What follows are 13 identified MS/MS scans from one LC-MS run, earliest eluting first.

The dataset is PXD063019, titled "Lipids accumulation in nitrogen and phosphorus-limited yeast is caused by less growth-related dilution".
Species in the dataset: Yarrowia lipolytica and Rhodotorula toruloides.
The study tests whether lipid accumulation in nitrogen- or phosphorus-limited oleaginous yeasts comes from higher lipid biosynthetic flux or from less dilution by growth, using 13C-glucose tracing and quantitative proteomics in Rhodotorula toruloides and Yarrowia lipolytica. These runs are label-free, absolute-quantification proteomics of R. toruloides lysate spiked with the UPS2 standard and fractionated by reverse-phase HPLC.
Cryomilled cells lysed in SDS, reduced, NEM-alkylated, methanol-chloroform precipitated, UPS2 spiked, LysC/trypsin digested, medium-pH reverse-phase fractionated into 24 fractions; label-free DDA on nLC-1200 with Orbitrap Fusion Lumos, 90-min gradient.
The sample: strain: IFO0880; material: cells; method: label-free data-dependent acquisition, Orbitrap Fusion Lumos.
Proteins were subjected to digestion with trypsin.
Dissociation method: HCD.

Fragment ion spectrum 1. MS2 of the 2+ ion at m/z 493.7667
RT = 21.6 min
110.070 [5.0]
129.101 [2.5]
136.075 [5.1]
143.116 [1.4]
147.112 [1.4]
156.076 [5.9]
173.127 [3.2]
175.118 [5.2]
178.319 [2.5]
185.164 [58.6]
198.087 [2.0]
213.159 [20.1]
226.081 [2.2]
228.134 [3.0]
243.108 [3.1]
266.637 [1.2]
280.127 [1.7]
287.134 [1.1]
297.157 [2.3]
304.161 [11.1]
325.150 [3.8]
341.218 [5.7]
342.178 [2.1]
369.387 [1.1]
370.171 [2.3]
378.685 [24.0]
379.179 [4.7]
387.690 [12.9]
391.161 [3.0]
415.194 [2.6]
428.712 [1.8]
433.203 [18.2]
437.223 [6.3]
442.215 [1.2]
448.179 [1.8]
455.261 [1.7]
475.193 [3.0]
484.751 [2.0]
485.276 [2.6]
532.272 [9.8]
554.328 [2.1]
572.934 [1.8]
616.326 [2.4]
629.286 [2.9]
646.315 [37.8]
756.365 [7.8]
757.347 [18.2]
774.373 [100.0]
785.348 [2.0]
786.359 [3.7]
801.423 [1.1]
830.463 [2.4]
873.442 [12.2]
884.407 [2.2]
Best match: LVQNVEER
Confidence: very high
Calculated mass: 985.5193 Da
Explained peaks:
ion	m/z
y1	175.12
y2	304.16
y3	433.20
y4	532.27
y4^2	266.64
y5	646.32
y6	774.37
y6^2	387.69
y7	873.44
y7^2	437.22
b2	213.16
b3	341.22
b4	455.26
b5	554.33
y2-NH3	287.13
y3-H2O	415.19
y5-NH3	629.29
y6-H2O	756.37
y6-NH3	757.35
y6-H2O^2	378.69
y6-NH3^2	379.18
y7-NH3^2	428.71
a2	185.16
VQ internal	228.13
QN internal	243.11
VQN internal	342.18

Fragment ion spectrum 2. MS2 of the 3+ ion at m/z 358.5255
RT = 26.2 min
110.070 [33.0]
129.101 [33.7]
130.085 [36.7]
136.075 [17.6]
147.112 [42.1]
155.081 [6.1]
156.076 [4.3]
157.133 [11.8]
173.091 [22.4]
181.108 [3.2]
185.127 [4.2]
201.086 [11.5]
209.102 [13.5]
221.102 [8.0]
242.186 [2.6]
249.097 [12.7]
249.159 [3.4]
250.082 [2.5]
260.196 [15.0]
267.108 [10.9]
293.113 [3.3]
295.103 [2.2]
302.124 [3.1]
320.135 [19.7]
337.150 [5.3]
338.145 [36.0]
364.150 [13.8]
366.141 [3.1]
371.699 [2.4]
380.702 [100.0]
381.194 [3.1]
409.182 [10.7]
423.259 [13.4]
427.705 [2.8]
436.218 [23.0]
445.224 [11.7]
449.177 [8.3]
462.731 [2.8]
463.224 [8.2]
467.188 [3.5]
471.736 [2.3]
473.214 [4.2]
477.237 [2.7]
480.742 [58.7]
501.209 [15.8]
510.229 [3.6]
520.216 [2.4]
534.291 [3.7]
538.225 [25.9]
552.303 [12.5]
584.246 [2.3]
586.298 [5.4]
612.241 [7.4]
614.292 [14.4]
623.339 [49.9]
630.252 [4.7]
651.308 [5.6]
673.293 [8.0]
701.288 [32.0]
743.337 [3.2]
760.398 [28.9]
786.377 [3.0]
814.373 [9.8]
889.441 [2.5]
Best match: LAEHAEYLK
Confidence: very high
Calculated mass: 1072.5553 Da
Explained peaks:
ion	m/z
y1	147.11
y2	260.20
y3	423.26
y4	552.30
y5	623.34
y6	760.40
y6^2	380.70
y7	889.44
y7^2	445.22
y8^2	480.74
b2	185.13
b6	651.31
b7	814.37
y1-H2O	129.10
y1-NH3	130.09
y2-H2O	242.19
y4-H2O	534.29
y6-H2O^2	371.70
y7-H2O^2	436.22
y8-H2O^2	471.74
a2	157.13
a7	786.38
AE-CO internal	173.09
HA-CO internal	181.11
AE internal	201.09
HA internal	209.10
EH-H2O internal	249.10
EH internal	267.11
EY internal	293.11
AEH-H2O internal	320.14
AEH internal	338.15
AEY internal	364.15
AEHA internal	409.18
EHAE internal	467.19
AEYL internal	477.24
HAEY internal	501.21
imm(H)	110.07
imm(Y)	136.08

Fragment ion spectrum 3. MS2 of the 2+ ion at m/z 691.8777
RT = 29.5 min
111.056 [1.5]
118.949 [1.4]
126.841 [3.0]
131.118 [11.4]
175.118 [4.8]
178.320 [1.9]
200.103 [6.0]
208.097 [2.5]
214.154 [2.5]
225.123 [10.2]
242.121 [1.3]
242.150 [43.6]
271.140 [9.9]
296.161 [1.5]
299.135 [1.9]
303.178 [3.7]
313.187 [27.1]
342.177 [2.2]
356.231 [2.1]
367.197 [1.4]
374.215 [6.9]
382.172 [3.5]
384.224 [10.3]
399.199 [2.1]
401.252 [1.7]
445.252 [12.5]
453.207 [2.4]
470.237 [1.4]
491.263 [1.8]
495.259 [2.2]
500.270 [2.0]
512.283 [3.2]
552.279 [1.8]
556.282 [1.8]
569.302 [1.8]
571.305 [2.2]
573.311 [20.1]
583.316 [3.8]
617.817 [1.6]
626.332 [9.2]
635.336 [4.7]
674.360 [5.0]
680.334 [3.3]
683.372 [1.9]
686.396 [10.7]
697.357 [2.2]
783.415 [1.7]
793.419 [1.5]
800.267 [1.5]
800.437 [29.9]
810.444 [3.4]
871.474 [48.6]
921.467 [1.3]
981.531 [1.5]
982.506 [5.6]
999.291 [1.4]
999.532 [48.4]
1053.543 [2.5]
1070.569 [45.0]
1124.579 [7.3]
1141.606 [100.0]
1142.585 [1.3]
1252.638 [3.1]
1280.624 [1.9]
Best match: IQAAQANIQAAQR
Confidence: very high
Calculated mass: 1381.7426 Da
Explained peaks:
ion	m/z
y1	175.12
y2	303.18
y3	374.22
y4	445.25
y5	573.31
y6	686.40
y7	800.44
y8	871.47
y9	999.53
y9^2	500.27
y10	1070.57
y11	1141.61
y11^2	571.31
y12^2	635.34
b2	242.15
b3	313.19
b4	384.22
b5	512.28
b6	583.32
b7	697.36
b8	810.44
y5-NH3	556.28
y7-NH3	783.42
y9-NH3	982.51
y10-NH3	1053.54
y11-NH3	1124.58
y12-NH3	1252.64
b2-NH3	225.12
b3-NH3	296.16
b4-NH3	367.20
b5-NH3	495.26
b7-NH3	680.33
b8-NH3	793.42
a2	214.15
a4	356.23
prec-NH3^2	683.37
QA internal	200.10
QAA internal	271.14
AAQA internal	342.18
QAAQ internal	399.20

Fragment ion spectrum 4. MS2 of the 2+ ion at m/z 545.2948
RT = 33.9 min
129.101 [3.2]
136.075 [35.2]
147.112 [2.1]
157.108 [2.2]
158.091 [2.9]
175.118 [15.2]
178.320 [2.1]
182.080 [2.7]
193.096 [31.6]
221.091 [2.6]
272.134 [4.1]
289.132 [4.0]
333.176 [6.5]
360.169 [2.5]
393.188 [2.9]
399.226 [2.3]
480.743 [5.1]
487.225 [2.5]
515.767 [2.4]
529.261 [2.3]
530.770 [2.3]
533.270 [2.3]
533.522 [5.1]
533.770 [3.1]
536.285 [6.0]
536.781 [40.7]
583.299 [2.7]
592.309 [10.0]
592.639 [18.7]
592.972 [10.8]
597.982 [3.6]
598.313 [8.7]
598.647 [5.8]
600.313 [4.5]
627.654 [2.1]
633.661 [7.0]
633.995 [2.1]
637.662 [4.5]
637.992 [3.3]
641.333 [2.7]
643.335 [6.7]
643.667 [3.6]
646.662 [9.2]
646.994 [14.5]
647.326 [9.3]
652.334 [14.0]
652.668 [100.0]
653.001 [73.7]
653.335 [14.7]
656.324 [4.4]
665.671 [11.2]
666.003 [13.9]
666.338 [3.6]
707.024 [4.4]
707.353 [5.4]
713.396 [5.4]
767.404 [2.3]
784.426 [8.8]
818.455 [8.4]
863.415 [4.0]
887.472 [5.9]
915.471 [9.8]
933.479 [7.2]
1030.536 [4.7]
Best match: RDSQILAMR
Confidence: very high
Calculated mass: 1088.5761 Da
Explained peaks:
ion	m/z
y1	175.12
y7	818.46
y8	933.48
b2	272.13
b4	487.23
b5	600.31
b6	713.40
b7	784.43
b8	915.47
y1-H2O	157.11
y1-NH3	158.09
y2-NH3	289.13
y3-NH3	360.17
b7-NH3	767.40
a8	887.47
prec-H2O^2	536.29
prec-NH3^2	536.78

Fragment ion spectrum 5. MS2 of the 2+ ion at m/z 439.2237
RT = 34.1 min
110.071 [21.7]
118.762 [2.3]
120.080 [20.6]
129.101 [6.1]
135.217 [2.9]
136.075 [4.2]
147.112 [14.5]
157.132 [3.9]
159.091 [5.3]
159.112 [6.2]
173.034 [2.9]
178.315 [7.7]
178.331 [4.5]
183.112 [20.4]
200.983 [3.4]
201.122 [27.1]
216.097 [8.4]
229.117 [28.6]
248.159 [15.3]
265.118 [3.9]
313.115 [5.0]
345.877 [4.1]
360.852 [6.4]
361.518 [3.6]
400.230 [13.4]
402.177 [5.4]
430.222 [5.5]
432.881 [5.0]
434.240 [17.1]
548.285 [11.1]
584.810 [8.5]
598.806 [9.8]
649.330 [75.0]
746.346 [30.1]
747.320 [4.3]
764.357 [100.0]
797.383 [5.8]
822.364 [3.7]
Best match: LDTNWTK
Confidence: very high
Calculated mass: 876.4341 Da
Explained peaks:
ion	m/z
y1	147.11
y2	248.16
y3	434.24
y4	548.29
y5	649.33
y6	764.36
b2	229.12
y1-H2O	129.10
y6-H2O	746.35
y6-NH3	747.32
a2	201.12
prec-H2O^2	430.22
TN internal	216.10
TNW internal	402.18
imm(W)	159.09

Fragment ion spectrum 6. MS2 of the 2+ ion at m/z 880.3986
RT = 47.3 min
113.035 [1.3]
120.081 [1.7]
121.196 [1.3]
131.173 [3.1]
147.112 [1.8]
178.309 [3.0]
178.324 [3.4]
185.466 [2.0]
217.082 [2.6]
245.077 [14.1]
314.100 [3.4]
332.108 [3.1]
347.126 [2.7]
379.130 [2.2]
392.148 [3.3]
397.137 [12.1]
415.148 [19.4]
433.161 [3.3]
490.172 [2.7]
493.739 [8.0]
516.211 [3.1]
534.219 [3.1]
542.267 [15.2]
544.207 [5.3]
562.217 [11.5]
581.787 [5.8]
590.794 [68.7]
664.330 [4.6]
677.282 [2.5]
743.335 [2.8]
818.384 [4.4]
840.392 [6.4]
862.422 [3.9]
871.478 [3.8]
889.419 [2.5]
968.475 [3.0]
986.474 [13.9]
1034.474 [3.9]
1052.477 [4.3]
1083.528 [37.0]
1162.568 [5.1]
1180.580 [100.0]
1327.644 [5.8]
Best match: DESTFPPPAGASFDGHK
Confidence: very high
Calculated mass: 1758.7849 Da
Explained peaks:
ion	m/z
y1	147.11
y8	818.38
y9	889.42
y10	986.47
y10^2	493.74
y11	1083.53
y11^2	542.27
y12	1180.58
y12^2	590.79
y13	1327.64
y13^2	664.33
b2	245.08
b3	332.11
b4	433.16
b6	677.28
y10-H2O	968.48
y12-H2O	1162.57
y12-H2O^2	581.79
b3-H2O	314.10
b4-H2O	415.15
b5-H2O	562.22
b11-H2O	1052.48
a2	217.08
imm(F)	120.08

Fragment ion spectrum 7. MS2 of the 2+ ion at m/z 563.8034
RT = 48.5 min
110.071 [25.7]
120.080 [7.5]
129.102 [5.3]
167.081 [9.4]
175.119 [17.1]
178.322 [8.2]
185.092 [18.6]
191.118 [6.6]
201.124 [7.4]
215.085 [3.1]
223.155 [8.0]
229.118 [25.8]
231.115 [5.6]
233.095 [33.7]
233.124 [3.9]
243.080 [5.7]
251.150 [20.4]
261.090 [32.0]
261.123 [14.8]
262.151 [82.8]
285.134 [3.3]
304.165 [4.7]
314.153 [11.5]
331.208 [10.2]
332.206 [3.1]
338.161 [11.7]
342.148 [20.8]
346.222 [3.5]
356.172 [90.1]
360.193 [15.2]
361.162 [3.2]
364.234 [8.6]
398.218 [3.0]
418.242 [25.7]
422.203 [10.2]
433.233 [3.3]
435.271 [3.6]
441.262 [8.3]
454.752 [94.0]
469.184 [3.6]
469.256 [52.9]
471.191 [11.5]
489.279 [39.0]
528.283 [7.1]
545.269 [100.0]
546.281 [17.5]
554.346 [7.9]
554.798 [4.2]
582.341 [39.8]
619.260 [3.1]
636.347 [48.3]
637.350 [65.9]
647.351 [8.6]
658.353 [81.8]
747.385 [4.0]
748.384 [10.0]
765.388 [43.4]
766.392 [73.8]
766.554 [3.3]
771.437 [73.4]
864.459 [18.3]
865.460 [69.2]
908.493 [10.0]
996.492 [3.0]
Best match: AFHLLPADSR
Confidence: very high
Calculated mass: 1125.5931 Da
Explained peaks:
ion	m/z
y1	175.12
y2	262.15
y5	545.27
y6	658.35
y7	771.44
y8	908.49
y8^2	454.75
y9^2	528.28
b3	356.17
b4	469.26
b5	582.34
b8	865.46
b8^2	433.23
b3-H2O	338.16
a2	191.12
a4	441.26
a5	554.35
prec-H2O^2	554.80
HL-CO internal	223.16
HL internal	251.15
FH internal	285.13
HLL internal	364.23
FHL internal	398.22
imm(H)	110.07
imm(F)	120.08

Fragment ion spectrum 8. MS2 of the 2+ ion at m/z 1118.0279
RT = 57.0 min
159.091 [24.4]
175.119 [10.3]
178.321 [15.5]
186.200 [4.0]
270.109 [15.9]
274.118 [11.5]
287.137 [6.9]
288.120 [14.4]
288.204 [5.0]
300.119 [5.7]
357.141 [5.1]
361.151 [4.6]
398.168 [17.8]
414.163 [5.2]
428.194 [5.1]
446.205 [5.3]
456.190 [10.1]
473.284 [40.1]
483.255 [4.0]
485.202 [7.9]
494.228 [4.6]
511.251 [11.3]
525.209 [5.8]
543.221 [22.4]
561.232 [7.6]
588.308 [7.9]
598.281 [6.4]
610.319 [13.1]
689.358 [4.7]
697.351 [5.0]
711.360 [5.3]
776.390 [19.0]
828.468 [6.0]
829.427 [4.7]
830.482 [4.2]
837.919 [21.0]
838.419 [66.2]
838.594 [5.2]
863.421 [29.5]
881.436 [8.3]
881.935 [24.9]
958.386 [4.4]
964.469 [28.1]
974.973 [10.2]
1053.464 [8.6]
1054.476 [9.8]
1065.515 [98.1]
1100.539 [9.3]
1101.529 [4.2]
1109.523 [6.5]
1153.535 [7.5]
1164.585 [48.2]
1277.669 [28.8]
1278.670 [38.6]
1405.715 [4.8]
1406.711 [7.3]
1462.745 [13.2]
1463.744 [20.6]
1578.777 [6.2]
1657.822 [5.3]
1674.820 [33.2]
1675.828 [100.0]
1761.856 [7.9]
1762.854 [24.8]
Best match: EASWSPDGQLVTTSSTDGQIR
Confidence: very high
Calculated mass: 2234.0451 Da
Explained peaks:
ion	m/z
y1	175.12
y2	288.20
y4	473.28
y5	588.31
y6	689.36
y7	776.39
y8	863.42
y9	964.47
y10	1065.52
y11	1164.59
y12	1277.67
y13	1405.72
y14	1462.75
y16	1674.82
y16^2	837.92
y17	1761.86
y17^2	881.44
b3	288.12
b5	561.23
b9	958.39
y16-NH3	1657.82
b3-H2O	270.11
b4-H2O	456.19
b5-H2O	543.22
b10-H2O	1053.46
prec-NH3^2	1109.52
SW internal	274.12
SPD internal	300.12
SPDG internal	357.14
SWS internal	361.15
PDGQ internal	398.17
PDGQL internal	511.25
PDGQLV internal	610.32
imm(W)	159.09
b10-H2O isotope	1054.48
y12 isotope	1278.67
y13 isotope	1406.71
y14 isotope	1463.74

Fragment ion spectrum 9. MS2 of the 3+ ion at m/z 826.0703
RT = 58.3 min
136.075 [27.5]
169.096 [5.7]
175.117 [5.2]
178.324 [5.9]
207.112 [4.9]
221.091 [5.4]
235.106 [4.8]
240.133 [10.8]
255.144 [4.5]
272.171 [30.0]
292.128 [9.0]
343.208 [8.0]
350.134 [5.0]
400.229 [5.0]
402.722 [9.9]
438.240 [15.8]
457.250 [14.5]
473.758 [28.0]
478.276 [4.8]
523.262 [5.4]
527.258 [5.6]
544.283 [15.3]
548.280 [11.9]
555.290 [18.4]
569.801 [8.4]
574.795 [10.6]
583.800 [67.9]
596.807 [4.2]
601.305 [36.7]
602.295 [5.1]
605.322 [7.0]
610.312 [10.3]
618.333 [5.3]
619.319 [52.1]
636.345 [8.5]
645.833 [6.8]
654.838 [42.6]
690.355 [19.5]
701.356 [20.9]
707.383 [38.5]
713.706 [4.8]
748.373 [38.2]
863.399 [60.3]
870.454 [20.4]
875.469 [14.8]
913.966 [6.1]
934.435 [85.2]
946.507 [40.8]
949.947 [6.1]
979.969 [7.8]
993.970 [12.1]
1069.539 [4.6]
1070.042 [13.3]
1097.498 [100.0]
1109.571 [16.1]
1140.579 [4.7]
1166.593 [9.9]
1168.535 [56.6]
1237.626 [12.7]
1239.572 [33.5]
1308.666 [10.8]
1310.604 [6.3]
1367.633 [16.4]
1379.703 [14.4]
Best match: LAHGVSAAPAAYGAAAYADFGSGGAPR
Confidence: very high
Calculated mass: 2475.1931 Da
Explained peaks:
ion	m/z
y1	175.12
y2	272.17
y3	343.21
y4	400.23
y5	457.25
y6	544.28
y7	601.31
y8	748.37
y9	863.40
y10	934.44
y11	1097.50
y12	1168.54
y13	1239.57
y14	1310.60
y15	1367.63
b5	478.28
b7	636.35
b8	707.38
b9^2	402.72
b10	875.47
b10^2	438.24
b11	946.51
b11^2	473.76
b12	1109.57
b12^2	555.29
b13	1166.59
b13^2	583.80
b14	1237.63
b14^2	619.32
b15	1308.67
b15^2	654.84
b16	1379.70
b16^2	690.36
y2-NH3	255.14
y6-NH3	527.26
b7-H2O	618.33
b13-H2O^2	574.80
b14-H2O^2	610.31
b15-H2O^2	645.83
AP internal	169.10
AY-CO internal	207.11
YG internal	221.09
AY internal	235.11
AAP internal	240.13
AYG internal	292.13
YAD internal	350.13
imm(Y)	136.08

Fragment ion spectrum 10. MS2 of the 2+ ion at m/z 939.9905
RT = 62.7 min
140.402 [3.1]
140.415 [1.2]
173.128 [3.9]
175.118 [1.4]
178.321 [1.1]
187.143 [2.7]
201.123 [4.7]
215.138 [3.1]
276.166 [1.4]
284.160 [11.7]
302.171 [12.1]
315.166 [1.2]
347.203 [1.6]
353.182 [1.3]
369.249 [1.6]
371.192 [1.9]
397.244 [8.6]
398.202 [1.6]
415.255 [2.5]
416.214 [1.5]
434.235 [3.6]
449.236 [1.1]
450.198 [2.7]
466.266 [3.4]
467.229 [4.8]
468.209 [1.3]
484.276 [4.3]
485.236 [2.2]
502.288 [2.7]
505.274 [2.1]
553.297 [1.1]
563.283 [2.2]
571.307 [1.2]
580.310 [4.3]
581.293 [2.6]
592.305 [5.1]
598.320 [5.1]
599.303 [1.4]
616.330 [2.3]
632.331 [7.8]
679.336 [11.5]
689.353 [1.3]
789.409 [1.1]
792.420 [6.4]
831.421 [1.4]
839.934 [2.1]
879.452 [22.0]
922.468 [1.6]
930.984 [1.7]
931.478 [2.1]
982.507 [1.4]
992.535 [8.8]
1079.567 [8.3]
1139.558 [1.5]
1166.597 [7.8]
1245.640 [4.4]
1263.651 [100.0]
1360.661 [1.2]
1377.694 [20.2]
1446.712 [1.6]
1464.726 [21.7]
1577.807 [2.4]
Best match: SLTLSNPSSLSLSSASATR
Confidence: very high
Calculated mass: 1877.9694 Da
Explained peaks:
ion	m/z
y1	175.12
y2	276.17
y3	347.20
y4	434.24
y5	505.27
y6	592.31
y7	679.34
y8	792.42
y9	879.45
y10	992.54
y11	1079.57
y12	1166.60
y13	1263.65
y13^2	632.33
y14	1377.69
y14^2	689.35
y15	1464.73
y16	1577.81
y16^2	789.41
y17^2	839.93
b2	201.12
b3	302.17
b4	415.26
b5	502.29
b6	616.33
y13-H2O	1245.64
y14-NH3	1360.66
y15-H2O	1446.71
y17-NH3^2	831.42
b3-H2O	284.16
b4-H2O	397.24
b5-H2O	484.28
b6-H2O	598.32
b6-NH3	599.30
a2	173.13
prec-H2O^2	930.98
prec-NH3^2	931.48
LT-CO internal	187.14
LT internal	215.14
LSN internal	315.17
TLSN internal	416.21

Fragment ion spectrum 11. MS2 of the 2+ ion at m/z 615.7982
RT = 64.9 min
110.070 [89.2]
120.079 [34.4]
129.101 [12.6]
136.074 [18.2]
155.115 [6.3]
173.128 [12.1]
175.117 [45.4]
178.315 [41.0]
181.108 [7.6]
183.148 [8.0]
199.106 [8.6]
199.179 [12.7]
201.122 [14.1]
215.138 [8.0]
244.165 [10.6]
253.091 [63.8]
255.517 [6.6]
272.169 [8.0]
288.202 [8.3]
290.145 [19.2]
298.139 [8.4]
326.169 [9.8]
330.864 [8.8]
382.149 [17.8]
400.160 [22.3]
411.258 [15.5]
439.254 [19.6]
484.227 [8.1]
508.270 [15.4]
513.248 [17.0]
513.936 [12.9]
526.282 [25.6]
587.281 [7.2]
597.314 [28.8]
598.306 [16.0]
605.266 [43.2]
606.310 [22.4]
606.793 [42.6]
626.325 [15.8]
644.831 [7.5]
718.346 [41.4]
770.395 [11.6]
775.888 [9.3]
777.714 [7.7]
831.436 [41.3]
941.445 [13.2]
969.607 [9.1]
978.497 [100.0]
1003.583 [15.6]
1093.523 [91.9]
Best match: HDFLIWEDR
Confidence: very high
Calculated mass: 1229.5829 Da
Explained peaks:
ion	m/z
y1	175.12
y2	290.15
y4	605.27
y5	718.35
y6	831.44
y7	978.50
y8	1093.52
b2	253.09
b3	400.16
b5	626.33
b7	941.45
b3-H2O	382.15
prec-H2O^2	606.79
imm(H)	110.07
imm(F)	120.08

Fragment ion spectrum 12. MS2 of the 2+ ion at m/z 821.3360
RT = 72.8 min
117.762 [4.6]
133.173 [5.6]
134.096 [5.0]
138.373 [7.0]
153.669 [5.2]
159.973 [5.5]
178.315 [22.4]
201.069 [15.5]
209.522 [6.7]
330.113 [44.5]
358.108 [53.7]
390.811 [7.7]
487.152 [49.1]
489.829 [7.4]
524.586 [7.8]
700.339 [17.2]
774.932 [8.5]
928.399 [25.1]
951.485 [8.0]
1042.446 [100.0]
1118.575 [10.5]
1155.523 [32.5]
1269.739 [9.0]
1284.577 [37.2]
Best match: C(nem)EEINC(nem)SGSFFR
Confidence: high
Calculated mass: 1640.6599 Da
Explained peaks:
ion	m/z
y6	700.34
y7	928.40
y8	1042.45
y9	1155.52
y10	1284.58
b2	358.11
b3	487.15
a1	201.07
a2	330.11

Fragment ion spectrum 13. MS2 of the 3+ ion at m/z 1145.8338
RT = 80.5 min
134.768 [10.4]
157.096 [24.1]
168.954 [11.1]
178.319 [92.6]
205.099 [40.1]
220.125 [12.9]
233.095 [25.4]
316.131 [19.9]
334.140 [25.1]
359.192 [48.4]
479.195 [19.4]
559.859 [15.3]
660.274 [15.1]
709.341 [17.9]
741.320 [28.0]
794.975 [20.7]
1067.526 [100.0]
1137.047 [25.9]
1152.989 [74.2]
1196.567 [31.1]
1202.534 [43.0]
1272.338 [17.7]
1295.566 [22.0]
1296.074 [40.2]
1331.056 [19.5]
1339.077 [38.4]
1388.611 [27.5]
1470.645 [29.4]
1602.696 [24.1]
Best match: TMTYYVSWVGYNEEDNTWEPAANFHAPDK
Confidence: high
Calculated mass: 3434.4826 Da
Explained peaks:
ion	m/z
y3	359.19
y10	1067.53
y11	1196.57
y20^2	1152.99
y21^2	1202.53
y22^2	1295.57
y23^2	1339.08
y24^2	1388.61
b2	233.10
b3	334.14
b5	660.27
b3-H2O	316.13
b4-H2O	479.20
b6-H2O	741.32
a2	205.10
VG internal	157.10
y22^2 isotope	1296.07